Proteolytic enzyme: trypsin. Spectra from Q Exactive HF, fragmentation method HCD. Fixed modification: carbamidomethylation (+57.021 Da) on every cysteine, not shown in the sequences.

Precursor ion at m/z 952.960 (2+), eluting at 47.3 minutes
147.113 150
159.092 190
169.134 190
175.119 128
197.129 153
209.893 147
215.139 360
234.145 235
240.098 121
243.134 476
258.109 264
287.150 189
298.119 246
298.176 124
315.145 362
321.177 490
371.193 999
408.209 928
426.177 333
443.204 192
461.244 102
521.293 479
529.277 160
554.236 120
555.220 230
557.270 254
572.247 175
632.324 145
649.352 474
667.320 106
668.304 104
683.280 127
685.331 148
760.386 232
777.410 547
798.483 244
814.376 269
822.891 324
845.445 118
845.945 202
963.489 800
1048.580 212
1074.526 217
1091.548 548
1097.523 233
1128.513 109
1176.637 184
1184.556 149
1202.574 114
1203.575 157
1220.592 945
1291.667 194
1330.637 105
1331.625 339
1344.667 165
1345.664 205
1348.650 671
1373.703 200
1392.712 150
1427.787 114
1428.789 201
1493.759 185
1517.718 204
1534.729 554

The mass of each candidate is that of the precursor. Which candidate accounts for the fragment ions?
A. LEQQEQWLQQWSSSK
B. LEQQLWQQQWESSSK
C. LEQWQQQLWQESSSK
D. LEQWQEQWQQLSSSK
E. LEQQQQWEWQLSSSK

LEQWQEQWQQLSSSK, listed as D. Per candidate, the matched b and y ions number 8 for A, 7 for B, 11 for C, 18 for D and 9 for E.

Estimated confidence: confident
Ions assigned: y1 at 147.113, imm(W) at 159.092, a2 at 215.139, y2 at 234.145, int. EQ-H2O at 240.098, b2 at 243.134, int. EQ at 258.109, int. QW-CO at 287.150, int. QW at 315.145, y3 at 321.177, b3 at 371.193, y4 at 408.209, int. QWQ at 443.204, y5 at 521.293, a4 at 529.277, b4 at 557.270, int. EQWQ at 572.247, y6-NH3 at 632.324, y6 at 649.352, b5-H2O at 667.320, b5-NH3 at 668.304, b5 at 685.331, y7-NH3 at 760.386, y7 at 777.410, b6 at 814.376, y13-H2O++ at 822.891, y8 at 963.489, y9-NH3 at 1074.526, y9 at 1091.548, b8 at 1128.513, y10-H2O at 1202.574, y10-NH3 at 1203.575, y10 at 1220.592, y11-H2O at 1330.637, y11-NH3 at 1331.625, y11 at 1348.650, y12 at 1534.729